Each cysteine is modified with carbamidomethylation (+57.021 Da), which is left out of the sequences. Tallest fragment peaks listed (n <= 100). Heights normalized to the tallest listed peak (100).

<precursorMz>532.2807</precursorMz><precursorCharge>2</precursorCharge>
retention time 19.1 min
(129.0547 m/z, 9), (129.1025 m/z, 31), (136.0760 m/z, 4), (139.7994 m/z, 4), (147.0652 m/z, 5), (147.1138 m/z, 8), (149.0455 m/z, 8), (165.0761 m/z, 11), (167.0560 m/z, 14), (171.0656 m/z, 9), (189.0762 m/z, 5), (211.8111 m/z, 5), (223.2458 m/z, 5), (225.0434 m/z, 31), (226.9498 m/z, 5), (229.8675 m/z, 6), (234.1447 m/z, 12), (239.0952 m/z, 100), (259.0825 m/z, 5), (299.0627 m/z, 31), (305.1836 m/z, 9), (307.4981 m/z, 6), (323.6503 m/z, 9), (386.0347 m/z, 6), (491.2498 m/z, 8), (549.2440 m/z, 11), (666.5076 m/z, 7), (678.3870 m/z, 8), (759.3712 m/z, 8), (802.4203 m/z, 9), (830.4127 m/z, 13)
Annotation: 129.1025 y1-H2O, 136.0760 imm(Y), 147.1138 y1, 234.1447 y2, 305.1836 y3, 323.6503 b5++, 549.2440 b4, 678.3870 y6, 759.3712 b6, 802.4203 a7, 830.4127 b7
Top candidate: NRDYPLASK
Assignment confidence: 0.99
PTMs: none | Theoretical neutral mass: 1062.5458 Da | Precursor error: +1.0 ppm | Explained intensity: 30% | Backbone bonds with an ion: 6 of 8 | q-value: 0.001 | Order not shown by the fragments: N1-D3

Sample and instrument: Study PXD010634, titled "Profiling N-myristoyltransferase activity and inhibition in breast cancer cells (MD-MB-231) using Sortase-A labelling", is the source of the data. Organism of origin: Homo sapiens. Proteins were subjected to digestion with trypsin. Data were collected with HCD fragmentation on Q Exactive.